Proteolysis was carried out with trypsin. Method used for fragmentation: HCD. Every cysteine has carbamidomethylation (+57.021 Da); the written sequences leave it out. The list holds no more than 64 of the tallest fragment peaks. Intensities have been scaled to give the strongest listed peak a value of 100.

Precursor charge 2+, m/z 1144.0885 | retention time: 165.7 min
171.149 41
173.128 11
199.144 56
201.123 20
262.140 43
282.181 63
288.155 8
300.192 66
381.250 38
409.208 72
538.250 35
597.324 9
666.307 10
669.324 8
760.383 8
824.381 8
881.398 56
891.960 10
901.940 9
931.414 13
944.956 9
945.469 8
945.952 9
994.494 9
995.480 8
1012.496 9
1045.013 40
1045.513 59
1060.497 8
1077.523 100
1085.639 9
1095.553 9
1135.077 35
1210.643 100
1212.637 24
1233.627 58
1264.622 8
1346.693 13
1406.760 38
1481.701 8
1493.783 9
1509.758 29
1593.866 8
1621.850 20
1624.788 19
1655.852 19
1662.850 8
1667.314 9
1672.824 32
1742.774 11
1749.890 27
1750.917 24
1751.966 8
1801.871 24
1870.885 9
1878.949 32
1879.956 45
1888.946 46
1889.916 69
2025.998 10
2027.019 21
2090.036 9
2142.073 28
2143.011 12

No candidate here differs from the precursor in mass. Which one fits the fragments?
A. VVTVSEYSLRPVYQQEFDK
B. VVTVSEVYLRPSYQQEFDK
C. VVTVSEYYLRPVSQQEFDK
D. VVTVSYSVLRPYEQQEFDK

Best fit: C
Counting the matched b and y ions gives 17 for A, 16 for B, 23 for C and 15 for D.

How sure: secure, 99%
Fragment annotation: y2 262.140 | y3 409.208 | y4 538.250 | y5 666.307 | y7 881.398 | y9 1077.523 | y10 1233.627 | y11 1346.693 | y12 1509.758 | y13 1672.824 | y14 1801.871 | y15++ 944.956 | y16++ 994.494 | y17++ 1045.013 | b2 199.144 | b3 300.192 | b10 1210.643 | b12 1406.760 | b13 1493.783 | b14 1621.850 | b15 1749.890 | b16 1878.949 | b17 2025.998 | y9-NH3 1060.497 | y15-H2O 1870.885 | b3-H2O 282.181 | b4-H2O 381.250 | b6-H2O 597.324 | b7-H2O 760.383 | a2 171.149 | a14 1593.866 | p-H2O++ 1135.077 | internal VT-CO 173.128 | internal VT 201.123 | internal TVS 288.155 | y17++ M+1 1045.513 | b16 M+1 1879.956 | b17 M+1 2027.019